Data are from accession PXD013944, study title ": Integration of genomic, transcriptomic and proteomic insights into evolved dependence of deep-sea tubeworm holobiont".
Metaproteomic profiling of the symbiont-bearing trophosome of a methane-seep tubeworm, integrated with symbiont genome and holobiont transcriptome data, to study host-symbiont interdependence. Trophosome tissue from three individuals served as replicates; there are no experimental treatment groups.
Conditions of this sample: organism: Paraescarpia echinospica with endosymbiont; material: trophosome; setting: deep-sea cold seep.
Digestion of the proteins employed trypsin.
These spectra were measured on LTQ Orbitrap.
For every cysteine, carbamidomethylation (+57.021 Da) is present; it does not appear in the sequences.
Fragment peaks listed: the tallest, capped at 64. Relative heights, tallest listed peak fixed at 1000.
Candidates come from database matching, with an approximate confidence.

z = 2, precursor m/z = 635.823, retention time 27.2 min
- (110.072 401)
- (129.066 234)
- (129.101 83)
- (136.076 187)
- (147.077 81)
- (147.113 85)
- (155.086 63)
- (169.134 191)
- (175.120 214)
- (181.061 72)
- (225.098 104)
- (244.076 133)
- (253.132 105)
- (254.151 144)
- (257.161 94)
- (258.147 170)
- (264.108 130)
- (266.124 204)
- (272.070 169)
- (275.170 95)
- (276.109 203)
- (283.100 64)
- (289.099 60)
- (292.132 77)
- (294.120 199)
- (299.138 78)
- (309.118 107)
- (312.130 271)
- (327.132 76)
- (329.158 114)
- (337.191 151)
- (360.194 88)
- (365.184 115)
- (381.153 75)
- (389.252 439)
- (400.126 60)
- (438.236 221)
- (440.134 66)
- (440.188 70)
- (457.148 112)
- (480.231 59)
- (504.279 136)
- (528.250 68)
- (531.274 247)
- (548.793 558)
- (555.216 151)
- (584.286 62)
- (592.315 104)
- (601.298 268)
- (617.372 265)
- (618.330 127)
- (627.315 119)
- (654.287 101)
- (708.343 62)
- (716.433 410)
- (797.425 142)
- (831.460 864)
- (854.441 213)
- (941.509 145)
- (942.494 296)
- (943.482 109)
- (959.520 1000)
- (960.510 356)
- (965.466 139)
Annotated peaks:
ion	m/z
y1 +R	175.12
y3 +TI	389.25
y4 +D	504.28
y6 +VL	716.43
y7 +D	831.46
y8 +Q	959.52
y9++ +H	548.79
b3 +SSH	312.13
b4 +Q	440.19
b5 +D	555.22
b6 +V	654.29
y8-H2O	941.51
y8-NH3	942.49
b3-H2O	294.12
a2	147.08
precursor-NH3++	627.32
int SH	225.10
int HQ	266.12
int HQD	381.15
H immonium	110.07
Proposed sequence: SSHQDVLDTIR
Match confidence: 99%
Formula: C52H87N17O20 | Calculated monoisotopic mass: 1269.6313 Da | Bonds covered: 8 of 10 | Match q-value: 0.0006 | Precursor neutral mass: 1269.631 Da | Order not fixed by the main ion series: T9-I10